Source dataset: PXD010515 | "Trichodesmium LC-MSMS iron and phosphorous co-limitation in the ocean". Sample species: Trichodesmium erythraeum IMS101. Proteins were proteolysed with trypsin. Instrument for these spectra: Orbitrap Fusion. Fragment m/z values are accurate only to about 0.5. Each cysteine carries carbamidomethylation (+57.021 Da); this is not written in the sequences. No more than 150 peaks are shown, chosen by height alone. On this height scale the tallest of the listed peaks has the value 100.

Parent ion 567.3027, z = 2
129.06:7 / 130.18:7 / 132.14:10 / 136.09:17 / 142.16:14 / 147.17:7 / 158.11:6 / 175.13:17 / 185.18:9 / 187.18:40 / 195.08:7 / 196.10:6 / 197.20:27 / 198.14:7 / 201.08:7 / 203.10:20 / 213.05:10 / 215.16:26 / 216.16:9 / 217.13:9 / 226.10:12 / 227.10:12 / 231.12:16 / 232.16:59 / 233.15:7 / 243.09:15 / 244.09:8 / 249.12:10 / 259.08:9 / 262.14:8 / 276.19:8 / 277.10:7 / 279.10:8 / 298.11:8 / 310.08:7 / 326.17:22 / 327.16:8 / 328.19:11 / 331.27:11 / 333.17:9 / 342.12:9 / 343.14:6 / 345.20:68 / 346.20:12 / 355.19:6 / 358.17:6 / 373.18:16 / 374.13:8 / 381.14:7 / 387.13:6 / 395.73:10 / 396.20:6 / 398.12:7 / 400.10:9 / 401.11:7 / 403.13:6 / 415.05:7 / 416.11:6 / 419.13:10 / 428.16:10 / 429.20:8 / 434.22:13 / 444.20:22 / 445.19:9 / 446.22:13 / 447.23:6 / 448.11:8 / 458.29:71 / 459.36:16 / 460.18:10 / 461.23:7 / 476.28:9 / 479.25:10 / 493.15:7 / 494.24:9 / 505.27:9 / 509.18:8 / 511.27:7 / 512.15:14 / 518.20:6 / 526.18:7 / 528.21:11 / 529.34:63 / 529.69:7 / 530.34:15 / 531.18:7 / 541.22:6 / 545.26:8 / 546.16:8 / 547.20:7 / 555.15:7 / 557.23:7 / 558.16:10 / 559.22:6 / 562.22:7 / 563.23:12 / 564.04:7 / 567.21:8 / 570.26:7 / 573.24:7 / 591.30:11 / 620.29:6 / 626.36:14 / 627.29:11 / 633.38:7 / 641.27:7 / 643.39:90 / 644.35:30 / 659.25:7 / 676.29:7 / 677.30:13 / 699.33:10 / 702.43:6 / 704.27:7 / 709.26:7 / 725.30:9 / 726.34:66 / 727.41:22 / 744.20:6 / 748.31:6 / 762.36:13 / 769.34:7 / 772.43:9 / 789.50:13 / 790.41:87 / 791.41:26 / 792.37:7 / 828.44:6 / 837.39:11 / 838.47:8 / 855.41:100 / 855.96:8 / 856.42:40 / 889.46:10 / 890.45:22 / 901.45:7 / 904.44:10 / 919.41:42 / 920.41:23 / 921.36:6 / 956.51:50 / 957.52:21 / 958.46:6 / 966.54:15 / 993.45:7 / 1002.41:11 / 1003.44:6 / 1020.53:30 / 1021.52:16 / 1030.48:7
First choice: ITEM[Oxidation]NALLGR (confident, 99%)
PTMs: oxidation on M4; Elemental formula: C47H84N14O16S; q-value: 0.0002; Source protein: DegT/DnrJ/EryC1/StrS aminotransferase (Tery_4955, Q10V55); Protein positions: 242-251; Taxon: Trichodesmium erythraeum; Order not shown by the fragments: none
Fragment assignments:
- 158.11: y1-NH3
- 175.13: y1
- 187.18: a2
- 197.20: b2-H2O
- 215.16: b2
- 232.16: y2
- 326.17: b3-H2O
- 328.19: y3-NH3
- 345.20: y3
- 395.73: y7++
- 458.29: y4
- 459.36: y4 iso1
- 529.34: y5
- 626.36: y6-NH3
- 643.39: y6
- 644.35: y6 iso1
- 659.25: b6-NH3
- 676.29: b6
- 790.41: y7
- 791.41: y7 iso1
- 901.45: y8-H2O
- 919.41: y8
- 920.41: y8 iso1
- 1020.53: y9
- 1021.52: y9 iso1